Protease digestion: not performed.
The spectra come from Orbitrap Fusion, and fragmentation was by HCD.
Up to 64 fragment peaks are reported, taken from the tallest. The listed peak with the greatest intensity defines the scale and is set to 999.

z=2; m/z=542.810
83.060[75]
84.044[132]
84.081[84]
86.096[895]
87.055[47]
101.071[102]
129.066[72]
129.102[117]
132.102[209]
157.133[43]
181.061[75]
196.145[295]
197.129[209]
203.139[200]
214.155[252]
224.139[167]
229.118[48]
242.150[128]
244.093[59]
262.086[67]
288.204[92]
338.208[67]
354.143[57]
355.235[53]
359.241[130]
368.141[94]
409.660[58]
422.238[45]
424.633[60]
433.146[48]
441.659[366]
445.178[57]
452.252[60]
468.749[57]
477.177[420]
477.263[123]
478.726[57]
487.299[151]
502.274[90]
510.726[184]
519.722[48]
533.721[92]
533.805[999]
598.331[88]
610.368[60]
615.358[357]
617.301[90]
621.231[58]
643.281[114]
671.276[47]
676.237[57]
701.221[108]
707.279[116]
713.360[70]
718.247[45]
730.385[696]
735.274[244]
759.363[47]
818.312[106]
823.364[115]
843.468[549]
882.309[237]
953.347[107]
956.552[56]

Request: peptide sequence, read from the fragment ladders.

Since the precursor at m/z 542.810 has charge 2+, its neutral mass is 1083.605 Da.

y ladder, starting at 19.018 for water plus a proton, read from the C-terminus:
y1 132.102: +113.084 = L/I
y2 288.204: +156.102 = R
y3 359.241: +71.037 = A
y4 487.299: +128.058 = Q
y5 615.358: +128.059 = Q
y6 730.385: +115.027 = D
y7 843.468: +113.083 = L/I
y8 956.552: +113.084 = L/I
From: last y ion; to: whole peptide (MH+); difference: 128.06 = Q

b ions read from the N-terminal end; the starting point is a proton (1.007):
b2 242.150: +241.143 = a mass that would fit L/I + Q
b3 355.235: +113.085 = L/I

This spectrum was matched to QLIDQQARL, which has a computed mass of 1083.604 Da. Caveat: nothing in these steps tells L from I.

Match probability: 99%
What each peak is: 132.102 y1 | 288.204 y2 | 359.241 y3 | 487.299 y4 | 615.358 y5 | 730.385 y6 | 843.468 y7 | 422.238 y7++ | 956.552 y8 | 242.150 b2 | 355.235 b3 | 477.263 b8++ | 713.360 y6-NH3 | 224.139 b2-H2O | 338.208 b3-NH3 | 452.252 b4-H2O | 468.749 b8-NH3++ | 101.071 a1 | 214.155 a2 | 533.805 prec-H2O++ | 229.118 int ID | 244.093 int DQ | 84.044 immonium Q-NH3 | 86.096 immonium L/I